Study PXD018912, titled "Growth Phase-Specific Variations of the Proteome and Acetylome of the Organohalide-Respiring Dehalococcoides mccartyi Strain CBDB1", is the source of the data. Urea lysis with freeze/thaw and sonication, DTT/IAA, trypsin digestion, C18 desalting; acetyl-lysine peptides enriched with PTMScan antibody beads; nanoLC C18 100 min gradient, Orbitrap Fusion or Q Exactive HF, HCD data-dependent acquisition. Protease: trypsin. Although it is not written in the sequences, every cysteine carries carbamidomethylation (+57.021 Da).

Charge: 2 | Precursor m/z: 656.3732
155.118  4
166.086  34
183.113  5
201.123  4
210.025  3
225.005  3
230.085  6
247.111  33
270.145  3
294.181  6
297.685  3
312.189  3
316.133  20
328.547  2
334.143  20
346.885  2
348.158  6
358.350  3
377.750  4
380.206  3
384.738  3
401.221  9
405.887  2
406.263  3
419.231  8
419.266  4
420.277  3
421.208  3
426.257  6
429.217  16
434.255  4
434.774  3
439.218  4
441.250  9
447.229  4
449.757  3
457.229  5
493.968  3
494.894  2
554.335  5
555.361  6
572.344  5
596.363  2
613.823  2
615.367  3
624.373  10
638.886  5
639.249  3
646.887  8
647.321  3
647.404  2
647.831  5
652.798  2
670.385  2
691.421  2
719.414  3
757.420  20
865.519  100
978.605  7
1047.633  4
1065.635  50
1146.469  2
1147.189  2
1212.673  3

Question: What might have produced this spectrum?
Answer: {"VM(ox)SIPTLLFFK": "99%"}

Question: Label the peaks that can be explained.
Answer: 865.52 [y7+] | 1065.64 [y9+] | 247.11 [b2+] | 334.14 [b3+] | 316.13 [b3-H2O+] | 429.22 [b4-H2O+] | 624.37 [precursor-CH4SO++] | 441.25 [y3+] | 419.23 [a4+] | 978.61 [y8+] | 348.16 [internal-M(ox)SI] | 294.18 [y2+] | 554.34 [y4+] | 572.34 [internal-PTLLF] | 183.11 [b2-CH4SO+] | 447.23 [b4+] | 1047.63 [y9-H2O+] | 201.12 [internal-SI] | 270.15 [b3-CH4SO+] | 1212.67 [y10+] | 384.74 [y6++] | 719.41 [internal-PTLLFF] | 312.19 [internal-IPT]

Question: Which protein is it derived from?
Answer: Thioredoxin (trx, A0A916KM61), residues 70 to 80.

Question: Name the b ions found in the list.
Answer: b2, b3 and b4.

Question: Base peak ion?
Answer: The ion observed at m/z 865.519 is y7+. It represents the last 7 residues (PTLLFFK), charge 1+.